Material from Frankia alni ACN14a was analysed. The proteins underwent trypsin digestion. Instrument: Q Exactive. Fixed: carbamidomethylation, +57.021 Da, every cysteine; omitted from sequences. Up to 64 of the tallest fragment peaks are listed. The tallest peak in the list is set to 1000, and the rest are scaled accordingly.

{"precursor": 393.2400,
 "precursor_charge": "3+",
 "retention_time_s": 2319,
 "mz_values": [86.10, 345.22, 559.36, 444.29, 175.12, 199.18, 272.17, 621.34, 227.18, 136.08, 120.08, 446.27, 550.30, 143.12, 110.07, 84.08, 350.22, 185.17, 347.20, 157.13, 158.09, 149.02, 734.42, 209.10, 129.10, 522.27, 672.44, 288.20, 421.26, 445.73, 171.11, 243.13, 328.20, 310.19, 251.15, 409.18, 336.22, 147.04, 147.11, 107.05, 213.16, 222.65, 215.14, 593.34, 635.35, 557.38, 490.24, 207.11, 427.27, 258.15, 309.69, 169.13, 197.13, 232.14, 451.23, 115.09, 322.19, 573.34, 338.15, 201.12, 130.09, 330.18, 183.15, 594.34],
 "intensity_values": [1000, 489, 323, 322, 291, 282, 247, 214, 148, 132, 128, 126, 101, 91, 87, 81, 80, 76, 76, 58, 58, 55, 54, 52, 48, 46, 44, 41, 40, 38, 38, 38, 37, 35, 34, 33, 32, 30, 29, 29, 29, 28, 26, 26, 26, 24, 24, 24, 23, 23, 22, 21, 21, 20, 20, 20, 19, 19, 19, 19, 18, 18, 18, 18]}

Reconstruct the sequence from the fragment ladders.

The precursor at m/z 393.2400, charge 3+, has a neutral mass of 1176.698 Da.

Here is the y series, read from the C-terminus and starting from water plus a proton (19.018):
y1 175.12: +156.10 = R
y2 288.20: +113.08 = L/I
y3 345.22: +57.02 = G
y4 444.29: +99.07 = V
y5 557.38: +113.09 = L/I
From the last y ion to the intact peptide (MH+): 620.33 = a gap that this step does not resolve

The b ladder begins at 1.007 (a proton) and is read from the N-terminus:
b2 213.16: +212.15 = a gap that fits L/I + V (order open)
b3 350.22: +137.06 = H
b4 421.26: +71.04 = A
b5 550.30: +129.04 = E
b6 621.34: +71.04 = A
b7 734.42: +113.08 = L/I

Partial sequence: {212.15}HAEALVGLR. Mass does not tell L from I, so L stands for either.

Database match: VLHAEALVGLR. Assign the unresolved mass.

212.15 = VL (calculated 212.152)
Its calculated mass is 1176.698 Da, and the precursor gives 1176.698.

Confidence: 99%
Fragment matches: y1 at 175.12 | y2 at 288.20 | y3 at 345.22 | y4 at 444.29 | y4 2+ at 222.65 | y5 at 557.38 | b2 at 213.16 | b3 at 350.22 | b4 at 421.26 | b5 at 550.30 | b6 at 621.34 | b7 at 734.42 | y1-NH3 at 158.09 | y3-NH3 at 328.20 | y4-NH3 at 427.27 | a2 at 185.17 | a6 at 593.34 | int(GL-CO) at 143.12 | int(GL) at 171.11 | int(HA) at 209.10 | int(LH) at 251.15 | int(LHA) at 322.19 | int(HAE) at 338.15 | int(HAEA) at 409.18 | int(LHAE) at 451.23 | imm. L/I at 86.10 | imm. H at 110.07